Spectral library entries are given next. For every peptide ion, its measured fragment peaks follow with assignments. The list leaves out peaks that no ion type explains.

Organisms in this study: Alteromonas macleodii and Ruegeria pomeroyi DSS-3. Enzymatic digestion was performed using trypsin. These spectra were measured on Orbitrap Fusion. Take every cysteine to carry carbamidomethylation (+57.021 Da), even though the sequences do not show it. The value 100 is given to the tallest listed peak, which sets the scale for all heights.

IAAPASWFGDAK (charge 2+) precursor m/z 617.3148
BEGIN PEAKS
mz[157.133]=42.2 <a2>
mz[159.091]=8.7 <Imm-W>
mz[169.097]=25.7 <AP internal>
mz[185.128]=100.0 <b2>
mz[200.139]=4.7 <y2-H2O>
mz[201.123]=6.9 <y2-NH3>
mz[218.150]=35.9 <y2>
mz[238.118]=4.8 <PAS-H2O internal>
mz[240.133]=5.2 <AAP internal>
mz[244.092]=3.8 <GDA internal>
mz[256.129]=12.3 <PAS internal>
mz[256.165]=10.4 <b3>
mz[274.118]=6.2 <SW internal>
mz[311.170]=2.7 <AAPA internal>
mz[320.124]=4.6 <FGD internal>
mz[333.176]=3.1 <y3>
mz[390.198]=15.4 <y4>
mz[442.208]=4.6 <PASW internal>
mz[480.733]=4.7 <y9-H2O^2>
mz[489.737]=35.6 <y9^2>
mz[516.250]=2.8 <y10-H2O^2>
mz[525.258]=6.2 <y10^2>
mz[537.265]=24.8 <y5>
mz[723.344]=16.4 <y6>
mz[810.376]=40.4 <y7>
mz[881.415]=35.1 <y8>
mz[883.450]=3.7 <b9-H2O>
mz[960.462]=4.1 <y9-H2O>
mz[978.465]=49.9 <y9>
mz[1049.502]=14.6 <y10>
mz[1120.541]=8.6 <y11>
END PEAKS
Est. probability: 99%

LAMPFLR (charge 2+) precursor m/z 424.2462
BEGIN PEAKS
mz[157.133]=30.7 <a2>
mz[158.092]=3.2 <y1-NH3>
mz[175.119]=21.4 <y1>
mz[185.128]=35.4 <b2>
mz[217.133]=10.4 <PF-CO internal>
mz[233.164]=2.8 <FL-CO internal>
mz[245.128]=13.1 <PF internal>
mz[261.160]=1.9 <FL internal>
mz[266.665]=17.6 <y4^2>
mz[271.176]=6.2 <y2-NH3>
mz[288.202]=6.1 <y2>
mz[332.185]=1.4 <y5^2>
mz[358.211]=4.7 <PFL internal>
mz[376.168]=3.1 <MPF internal>
mz[418.245]=3.1 <y3-NH3>
mz[435.271]=13.4 <y3>
mz[514.314]=1.4 <y4-H2O>
mz[515.297]=12.5 <y4-NH3>
mz[532.323]=100.0 <y4>
mz[646.340]=3.6 <y5-NH3>
mz[663.363]=33.0 <y5>
mz[734.400]=27.5 <y6>
END PEAKS
Est. probability: 99%

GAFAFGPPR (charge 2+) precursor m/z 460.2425
BEGIN PEAKS
mz[157.108]=3.9 <y1-H2O>
mz[158.092]=11.6 <y1-NH3>
mz[175.119]=68.8 <y1>
mz[255.145]=7.1 <y2-NH3>
mz[272.171]=5.9 <y2>
mz[276.134]=55.8 <b3>
mz[287.161]=3.2 <y5^2>
mz[302.149]=6.7 <FGP internal>
mz[319.177]=7.8 <a4>
mz[347.169]=7.5 <b4>
mz[352.197]=14.6 <y3-NH3>
mz[369.223]=26.4 <y3>
mz[373.186]=3.8 <AFGP internal>
mz[409.219]=10.5 <y4-NH3>
mz[426.245]=84.3 <y4>
mz[556.288]=3.1 <y5-NH3>
mz[573.313]=100.0 <y5>
mz[644.350]=59.3 <y6>
mz[791.419]=10.8 <y7>
END PEAKS
Est. probability: 99%

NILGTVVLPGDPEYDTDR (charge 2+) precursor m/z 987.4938
BEGIN PEAKS
mz[175.119]=16.3 <y1>
mz[200.139]=33.9 <a2>
mz[227.102]=1.8 <PE internal>
mz[227.175]=1.5 <IL internal>
mz[228.134]=30.2 <b2>
mz[240.134]=4.5 <GTV-H2O internal>
mz[254.149]=5.2 <LGT-H2O internal>
mz[258.144]=2.9 <GTV internal>
mz[270.108]=1.9 <PGD internal>
mz[272.160]=3.0 <LGT internal>
mz[323.207]=1.9 <b3-H2O>
mz[324.189]=1.5 <b3-NH3>
mz[341.218]=14.4 <b3>
mz[357.212]=4.1 <GTVV internal>
mz[367.233]=1.8 <VLPG internal>
mz[371.228]=3.5 <LGTV internal>
mz[391.193]=17.1 <y3>
mz[398.238]=3.9 <b4>
mz[481.277]=12.3 <b5-H2O>
mz[499.286]=5.6 <b5>
mz[505.191]=1.5 <DPEY internal>
mz[506.219]=2.8 <y4>
mz[570.359]=2.0 <a6>
mz[580.344]=16.1 <b6-H2O>
mz[582.743]=1.7 <y10^2>
mz[598.355]=6.5 <b6>
mz[669.281]=6.8 <y5>
mz[679.412]=6.7 <b7-H2O>
mz[680.402]=7.9 <b7-NH3>
mz[697.422]=6.5 <b7>
mz[792.497]=2.6 <b8-H2O>
mz[810.508]=1.9 <b8>
mz[877.367]=2.2 <y7-H2O>
mz[878.358]=2.6 <y7-NH3>
mz[895.378]=100.0 <y7>
mz[1010.404]=2.1 <y8>
mz[1067.426]=5.1 <y9>
mz[1146.467]=1.6 <y10-H2O>
mz[1147.458]=2.6 <y10-NH3>
mz[1164.478]=75.9 <y10>
mz[1259.554]=2.1 <y11-H2O>
mz[1277.564]=22.5 <y11>
mz[1376.632]=29.5 <y12>
mz[1475.700]=7.3 <y13>
mz[1576.751]=3.2 <y14>
mz[1633.773]=8.1 <y15>
mz[1634.769]=9.3 <y15 M+1>
mz[1746.857]=2.3 <y16>
END PEAKS
Est. probability: 99%

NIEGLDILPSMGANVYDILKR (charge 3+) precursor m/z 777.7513
BEGIN PEAKS
mz[157.097]=2.4 <PS-CO internal>
mz[167.081]=3.0 <PS-H2O internal>
mz[171.112]=2.5 <GL internal>
mz[175.119]=9.6 <y1>
mz[185.092]=5.5 <PS internal>
mz[187.071]=2.8 <EG internal>
mz[199.180]=2.3 <IL-CO internal>
mz[200.139]=100.0 <a2>
mz[201.123]=10.4 <LD-CO internal>
mz[211.107]=5.5 <b2-NH3>
mz[215.139]=2.0 <IE-CO internal>
mz[227.175]=1.9 <IL internal>
mz[228.134]=32.1 <b2>
mz[229.118]=11.9 <LD internal>
mz[243.134]=4.1 <IE internal>
mz[282.144]=5.4 <IEG-H2O internal>
mz[286.139]=13.1 <GLD internal>
mz[298.119]=1.6 <PSM-H2O internal>
mz[298.177]=1.4 <LPS internal>
mz[300.155]=4.9 <IEG internal>
mz[303.213]=3.5 <y2>
mz[316.132]=1.9 <PSM internal>
mz[339.166]=1.7 <b3-H2O>
mz[340.149]=3.1 <b3-NH3>
mz[342.203]=5.4 <LDI internal>
mz[357.176]=10.9 <b3>
mz[373.153]=2.2 <PSMG internal>
mz[397.171]=17.2 <b4-NH3>
mz[399.223]=12.5 <GLDI internal>
mz[414.198]=7.1 <b4>
mz[415.181]=13.9 <EGLD internal>
mz[416.297]=4.8 <y3>
mz[444.194]=2.4 <PSMGA internal>
mz[499.286]=1.9 <a5>
mz[510.255]=7.6 <b5-NH3>
mz[527.283]=1.7 <b5>
mz[529.381]=15.0 <y4>
mz[558.231]=2.3 <PSMGAN internal>
mz[625.278]=1.3 <b6-NH3>
mz[642.302]=3.4 <b6>
mz[644.408]=5.0 <y5>
mz[683.860]=2.8 <y12^2>
mz[723.382]=1.5 <y13-H2O^2>
mz[723.876]=3.7 <y13-NH3^2>
mz[732.386]=36.4 <y13^2>
mz[738.370]=1.9 <b7-NH3>
mz[755.392]=2.2 <b7>
mz[788.928]=10.3 <y14^2>
mz[789.429]=11.6 <y14^2 M+1>
mz[807.470]=14.6 <y6>
mz[902.984]=1.4 <y16^2>
mz[903.484]=2.6 <y16^2 M+1>
mz[906.540]=5.0 <y7>
mz[988.030]=1.4 <y18^2>
mz[988.539]=2.1 <y18^2 M+1>
mz[1003.562]=1.3 <y8-NH3>
mz[1020.583]=9.5 <y8>
mz[1052.560]=1.9 <b10>
mz[1091.618]=5.1 <y9>
mz[1131.616]=1.7 <y10-NH3>
mz[1148.641]=21.2 <y10>
mz[1279.681]=7.6 <y11>
mz[1366.712]=9.8 <y12>
mz[1445.758]=2.2 <y13-H2O>
mz[1446.748]=5.3 <y13-NH3>
mz[1463.766]=75.2 <y13>
mz[1576.850]=8.0 <y14>
END PEAKS
Est. probability: 99%

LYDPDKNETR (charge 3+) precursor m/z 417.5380
BEGIN PEAKS
mz[158.092]=3.4 <y1-NH3>
mz[175.119]=14.3 <y1>
mz[185.092]=14.0 <DP-CO internal>
mz[213.087]=16.3 <DP internal>
mz[244.129]=3.8 <DK internal>
mz[249.159]=36.2 <a2>
mz[251.102]=9.9 <YD-CO internal>
mz[276.166]=34.9 <y2>
mz[277.155]=3.6 <b2>
mz[279.097]=7.3 <YD internal>
mz[315.664]=2.9 <y5-NH3^2>
mz[324.176]=11.0 <y5^2>
mz[328.113]=4.6 <DPD internal>
mz[341.181]=5.0 <PDK internal>
mz[373.176]=1.5 <y6-NH3^2>
mz[381.690]=9.6 <y6^2>
mz[387.199]=1.7 <y3-H2O>
mz[392.182]=2.5 <b3>
mz[405.210]=9.0 <y3>
mz[421.212]=10.1 <y7-H2O^2>
mz[421.707]=9.5 <y7-NH3^2>
mz[430.217]=100.0 <y7^2>
mz[478.726]=2.0 <y8-H2O^2>
mz[479.219]=4.3 <b8-H2O^2>
mz[487.730]=13.0 <y8^2>
mz[502.225]=4.2 <y4-NH3>
mz[519.252]=34.2 <y4>
mz[560.751]=1.3 <y9-NH3^2>
mz[569.261]=5.9 <y9^2>
mz[584.268]=4.5 <PDKNE internal>
mz[630.321]=3.0 <y5-NH3>
mz[647.346]=37.3 <y5>
mz[744.361]=1.9 <y6-H2O>
mz[745.349]=4.1 <y6-NH3>
mz[762.373]=34.8 <y6>
mz[842.404]=1.8 <y7-NH3>
mz[859.425]=23.4 <y7>
mz[974.457]=1.5 <y8>
END PEAKS
Est. probability: 99%